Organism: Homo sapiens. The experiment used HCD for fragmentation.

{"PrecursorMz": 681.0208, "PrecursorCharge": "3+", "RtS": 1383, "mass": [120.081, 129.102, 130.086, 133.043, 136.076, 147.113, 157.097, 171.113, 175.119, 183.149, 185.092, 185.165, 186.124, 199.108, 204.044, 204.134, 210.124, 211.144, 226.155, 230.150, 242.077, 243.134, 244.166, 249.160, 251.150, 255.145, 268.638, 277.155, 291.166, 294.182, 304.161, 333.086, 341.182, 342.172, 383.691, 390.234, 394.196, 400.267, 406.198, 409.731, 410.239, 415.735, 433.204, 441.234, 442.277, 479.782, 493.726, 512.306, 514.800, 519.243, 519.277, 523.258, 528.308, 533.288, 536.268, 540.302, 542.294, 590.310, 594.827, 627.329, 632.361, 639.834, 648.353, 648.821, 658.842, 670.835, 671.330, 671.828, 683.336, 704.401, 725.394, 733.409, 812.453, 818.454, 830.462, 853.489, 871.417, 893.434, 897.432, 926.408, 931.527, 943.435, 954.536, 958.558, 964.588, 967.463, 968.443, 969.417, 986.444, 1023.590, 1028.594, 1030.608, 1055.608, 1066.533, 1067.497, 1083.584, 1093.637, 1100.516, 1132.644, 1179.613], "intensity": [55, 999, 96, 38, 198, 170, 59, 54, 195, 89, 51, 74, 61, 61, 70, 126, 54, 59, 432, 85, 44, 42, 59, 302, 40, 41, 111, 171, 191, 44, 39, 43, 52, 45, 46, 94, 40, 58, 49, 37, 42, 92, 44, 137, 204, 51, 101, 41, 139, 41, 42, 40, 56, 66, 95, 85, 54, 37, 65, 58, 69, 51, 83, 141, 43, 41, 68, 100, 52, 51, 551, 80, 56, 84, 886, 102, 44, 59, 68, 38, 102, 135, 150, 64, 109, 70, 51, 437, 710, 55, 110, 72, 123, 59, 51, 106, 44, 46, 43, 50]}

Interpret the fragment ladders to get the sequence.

The neutral mass calculated from the precursor m/z 681.0208 and charge 3+ is 2040.041 Da.

The y-ion series, read from the C-terminus, with a start of 19.018 (water plus a proton):
y1 147.113: +128.095 = K
y2 204.134: +57.021 = G
y3 291.166: +87.032 = S
y4 390.234: +99.068 = V
y5 519.277: +129.043 = E
y6 632.361: +113.084 = L/I
y7 733.409: +101.048 = T
y8 830.462: +97.053 = P
y9 958.558: +128.096 = K
y10 1055.608: +97.050 = P
Last y -> MH+ (whole peptide): 985.44 = a stretch of undetermined residues

b-ion ladder, read starting at the N-terminus, from a single proton (1.007):
b 394.196: +393.189 = a stretch of undetermined residues
b 536.268: +142.072 = maybe A + A
b 683.336: +147.068 = F
b 871.417: +188.081 = a gap (could be G + M, or S + T, in either order)
b 986.444: +115.027 = D

Result: [393.189][142.072]F[188.081]DPKPTLEVSGK, incomplete where a mass is shown. Any L could be I.

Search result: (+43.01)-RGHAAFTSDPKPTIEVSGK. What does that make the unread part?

(+43.01)-RGH weighs 393.187, for the gap of 393.189.
AA weighs 142.074, for the gap of 142.072.
TS weighs 188.080, for the gap of 188.081.
Its calculated mass is 2040.039 Da, and the precursor gives 2040.041.

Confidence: secure, 99%
Peak labels: 129.10 (y1-H2O+), 830.46 (y8+), 986.44 (b9+), 969.42 (b9-NH3+), 291.17 (y3+), 147.11 (y1+), 441.23 (internal-PTIE), 204.13 (y2+), 1055.61 (y10+), 268.64 (b5++), 493.73 (b9++), 130.09 (y1-NH3+), 536.27 (b5+), 390.23 (y4+), 415.74 (y8++), 540.30 (internal-PTIEV), 733.41 (y7+), 632.36 (y6+), 958.56 (y9+), 186.12 (y2-H2O+), 528.31 (y10++), 812.45 (y8-H2O+), 120.08 (imm(F)), 341.18 (internal-DPK), 683.34 (b6+), 479.78 (y9++), 383.69 (b7-H2O++), 342.17 (b6++), 871.42 (b8+), 519.28 (y5+), 519.24 (b5-NH3+), 394.20 (b3+)